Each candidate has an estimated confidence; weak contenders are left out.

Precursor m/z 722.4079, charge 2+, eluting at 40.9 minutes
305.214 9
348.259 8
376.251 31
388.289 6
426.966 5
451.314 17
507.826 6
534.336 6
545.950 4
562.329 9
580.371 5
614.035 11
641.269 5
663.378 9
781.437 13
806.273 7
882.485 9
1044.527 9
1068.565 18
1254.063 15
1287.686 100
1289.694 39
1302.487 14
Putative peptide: [TMTpro]-AWTNSEK[TMTpro] (0.99)
Matched intensity: 31%
Bond coverage: 3 of 6
Source protein: Serpin B8 (SERPINB8, P50452)
Organism: Homo sapiens
Neutral mass: 1442.801 Da
Fragment assignments: [(305.21, "intact tag"), (348.26, "a1+"), (376.25, "b1+"), (534.34, "a2+"), (562.33, "b2+"), (663.38, "b3+"), (781.44, "y4+"), (882.49, "y5+"), (1068.57, "y6+")]

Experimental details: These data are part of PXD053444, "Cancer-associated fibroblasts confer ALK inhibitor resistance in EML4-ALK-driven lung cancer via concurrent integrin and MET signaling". The sample material stems from Homo sapiens. Sample conditions: run type: fraction series; extract: whole proteome (no phospho-enrichment); tmt channels: vehicle (DMSO) or ALK inhibitor (AL1), monoculture or coculture with fibroblasts, 4 replicates each; fraction: 18. For digestion, trypsin was used. Mass spectrometer: Q Exactive.